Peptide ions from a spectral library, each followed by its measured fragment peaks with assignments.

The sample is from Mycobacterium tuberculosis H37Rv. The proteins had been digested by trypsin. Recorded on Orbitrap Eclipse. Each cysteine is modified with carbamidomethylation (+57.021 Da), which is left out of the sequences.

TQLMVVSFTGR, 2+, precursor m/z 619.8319
• 119.082; 24.8
• 120.081; 10.0 = immonium F
• 136.076; 12.6
• 159.092; 22.7
• 175.119; 13.1 = y1
• 188.071; 22.0
• 195.077; 26.0
• 230.114; 74.8 = b2
• 246.157; 13.2
• 294.182; 15.5
• 302.115; 11.1
• 319.141; 16.3
• 321.133; 13.7
• 343.199; 22.9 = b3
• 418.242; 20.1
• 538.304; 76.0
• 560.791; 15.1 = y10-NH3^2
• 567.290; 15.4 = y5
• 570.779; 20.5
• 575.443; 9.2
• 639.352; 22.3
• 666.357; 33.7 = y6
• 737.372; 13.3
• 738.370; 19.9
• 739.372; 25.2
• 752.435; 17.6
• 765.428; 34.7 = y7
• 837.435; 14.8
• 838.438; 18.2
• 839.438; 22.7
• 881.478; 25.7
• 890.474; 22.2
• 896.468; 38.5 = y8
• 951.477; 11.6
• 952.475; 15.5
• 953.480; 18.4
• 992.507; 12.9
• 1009.550; 47.5 = y9
• 1010.528; 100.0
• 1121.556; 13.4
Probability correct: 0.99

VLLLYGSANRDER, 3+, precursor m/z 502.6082
• 133.086; 51.4
• 136.076; 18.7 = immonium Y
• 138.055; 10.9
• 149.045; 9.9
• 153.102; 15.7
• 157.134; 16.6
• 175.119; 33.0 = y1
• 177.112; 14.5
• 185.165; 60.6 = a2
• 199.181; 22.9 = int LL-CO
• 213.160; 28.5 = b2
• 227.176; 11.7 = int LL
• 281.052; 25.9
• 299.062; 18.4
• 304.162; 100.0 = y2
• 413.227; 15.5
• 415.038; 13.3
• 432.259; 9.3
• 446.272; 17.2
• 452.716; 17.9 = y8^2
• 526.312; 21.8
• 534.249; 35.5 = y9^2
• 559.357; 13.5
• 590.791; 48.1 = y10^2
• 622.333; 30.5
• 647.333; 82.8 = y11^2
• 658.369; 12.1
• 682.401; 11.3
• 693.369; 14.1
• 703.875; 18.9 = y12^2
• 716.375; 10.6
• 753.437; 9.5
• 764.333; 17.6
• 787.468; 29.8
• 802.421; 27.0
• 877.418; 14.2
• 887.398; 15.2 = y8-NH3
• 939.500; 10.6
• 990.501; 31.2
• 1050.467; 10.7 = y9-NH3
Probability correct: 0.99